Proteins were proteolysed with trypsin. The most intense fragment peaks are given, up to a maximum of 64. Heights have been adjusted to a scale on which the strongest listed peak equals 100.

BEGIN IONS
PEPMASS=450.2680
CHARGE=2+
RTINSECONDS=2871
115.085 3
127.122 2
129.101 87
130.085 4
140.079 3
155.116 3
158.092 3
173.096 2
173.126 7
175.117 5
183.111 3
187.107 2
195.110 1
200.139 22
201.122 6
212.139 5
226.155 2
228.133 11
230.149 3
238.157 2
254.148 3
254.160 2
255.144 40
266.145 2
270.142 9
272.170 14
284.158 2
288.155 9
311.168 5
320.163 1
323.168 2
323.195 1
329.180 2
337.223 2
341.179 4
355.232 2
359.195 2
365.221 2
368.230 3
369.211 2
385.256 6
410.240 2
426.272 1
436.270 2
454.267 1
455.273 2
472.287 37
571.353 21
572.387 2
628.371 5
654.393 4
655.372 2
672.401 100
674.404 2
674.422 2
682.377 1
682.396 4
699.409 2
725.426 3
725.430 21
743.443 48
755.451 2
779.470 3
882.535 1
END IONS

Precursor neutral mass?
It comes to 898.521 Da, via (m/z − 1.00728) × 2.

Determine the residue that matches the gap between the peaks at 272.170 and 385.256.
The spacing of 113.086 matches leucine or isoleucine (L/I), whose residue mass is 113.084.

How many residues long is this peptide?
Length: 8 residues.

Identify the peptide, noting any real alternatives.
SLSLNLPR, 98%

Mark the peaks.
158.092 y(1)-NH3, 173.126 a(2), 175.117 y(1), 183.111 b(2)-H2O, 201.122 b(2), 254.160 y(2)-H2O, 255.144 y(2)-NH3, 270.142 b(3)-H2O, 272.170 y(2), 288.155 b(3), 368.230 y(3)-NH3, 385.256 y(3), 628.371 b(6), 682.396 y(6)-NH3, 699.409 y(6), 725.426 b(7)

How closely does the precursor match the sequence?
We calculate m/z 450.2691, so the error is -2.4 ppm.